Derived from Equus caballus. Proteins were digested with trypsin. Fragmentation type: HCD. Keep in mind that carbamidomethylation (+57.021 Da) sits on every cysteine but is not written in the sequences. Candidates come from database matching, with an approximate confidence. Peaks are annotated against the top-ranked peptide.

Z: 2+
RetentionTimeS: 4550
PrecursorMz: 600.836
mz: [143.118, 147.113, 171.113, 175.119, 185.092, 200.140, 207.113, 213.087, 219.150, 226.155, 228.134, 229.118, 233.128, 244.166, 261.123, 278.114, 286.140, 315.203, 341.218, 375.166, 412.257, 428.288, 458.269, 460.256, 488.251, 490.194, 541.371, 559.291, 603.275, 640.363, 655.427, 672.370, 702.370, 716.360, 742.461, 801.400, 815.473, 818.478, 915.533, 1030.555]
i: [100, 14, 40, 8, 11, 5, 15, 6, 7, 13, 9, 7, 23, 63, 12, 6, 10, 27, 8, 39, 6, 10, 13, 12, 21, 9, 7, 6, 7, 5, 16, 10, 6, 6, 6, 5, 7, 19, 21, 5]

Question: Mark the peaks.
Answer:
- a2, 143.118
- y1, 147.113
- b2, 171.113
- internal DP-CO, 185.092
- internal NI-CO, 200.140
- internal DP, 213.087
- y2-H2O, 226.155
- internal NI, 228.134
- internal LD, 229.118
- internal PY-CO, 233.128
- y2, 244.166
- internal PY, 261.123
- internal YN, 278.114
- b3, 286.140
- y3, 315.203
- internal NIL, 341.218
- internal PYN, 375.166
- internal NILA, 412.257
- y4, 428.288
- y8^2, 458.269
- internal PYNI, 488.251
- internal DPYN, 490.194
- y5, 541.371
- internal PYNILA, 672.370
- y7, 818.478
- y8, 915.533
- y9, 1030.555

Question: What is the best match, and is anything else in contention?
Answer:
1) GLDPYNILAPK [0.99]

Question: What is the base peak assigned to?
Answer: Ion: a2. m/z: 143.118. Corresponds to the first 2 residues (GL), charge 1+, minus CO.